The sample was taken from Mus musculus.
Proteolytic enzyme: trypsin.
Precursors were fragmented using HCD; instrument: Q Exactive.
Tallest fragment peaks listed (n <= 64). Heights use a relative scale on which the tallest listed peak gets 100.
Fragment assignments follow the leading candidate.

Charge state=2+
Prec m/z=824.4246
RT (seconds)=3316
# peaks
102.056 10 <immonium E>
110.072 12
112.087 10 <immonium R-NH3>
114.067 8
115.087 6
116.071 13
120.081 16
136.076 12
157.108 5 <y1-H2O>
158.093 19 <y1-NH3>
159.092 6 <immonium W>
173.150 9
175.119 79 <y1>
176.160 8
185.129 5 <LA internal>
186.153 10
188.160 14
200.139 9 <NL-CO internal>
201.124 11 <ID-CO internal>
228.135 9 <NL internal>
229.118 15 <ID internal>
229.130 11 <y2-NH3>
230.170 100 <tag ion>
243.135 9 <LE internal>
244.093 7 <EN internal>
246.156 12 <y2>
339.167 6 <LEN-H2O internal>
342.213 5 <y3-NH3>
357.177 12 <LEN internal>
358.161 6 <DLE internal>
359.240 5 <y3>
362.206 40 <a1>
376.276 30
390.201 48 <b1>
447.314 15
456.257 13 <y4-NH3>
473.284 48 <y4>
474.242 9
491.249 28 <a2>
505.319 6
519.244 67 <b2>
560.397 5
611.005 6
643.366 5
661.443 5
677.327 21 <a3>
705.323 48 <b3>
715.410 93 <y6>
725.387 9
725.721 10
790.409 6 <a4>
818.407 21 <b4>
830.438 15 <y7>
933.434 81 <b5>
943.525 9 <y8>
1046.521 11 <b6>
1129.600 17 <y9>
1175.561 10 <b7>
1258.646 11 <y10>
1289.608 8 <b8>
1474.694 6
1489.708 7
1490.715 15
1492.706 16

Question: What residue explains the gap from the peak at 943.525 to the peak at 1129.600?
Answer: The gap comes to 186.075. The residue that fits is tryptophan (W), residue mass 186.079.

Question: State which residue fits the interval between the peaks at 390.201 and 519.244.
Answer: A difference of 129.043 is observed; it matches glutamate (E), residue mass 129.043.

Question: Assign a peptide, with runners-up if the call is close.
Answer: (+229.16)-C(+57.02)EWIDLENLAR
Confidence in the match: 99%
Lower-ranked matches: none

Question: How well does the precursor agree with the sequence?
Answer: Calculated m/z: 824.4217; error: +3.5 ppm.

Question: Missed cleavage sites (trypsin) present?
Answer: None.

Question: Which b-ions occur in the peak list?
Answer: b1, b2, b3, b4, b5, b6, b7 and b8.

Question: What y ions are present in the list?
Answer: y1, y2, y3, y4, y6, y7, y8, y9 and y10.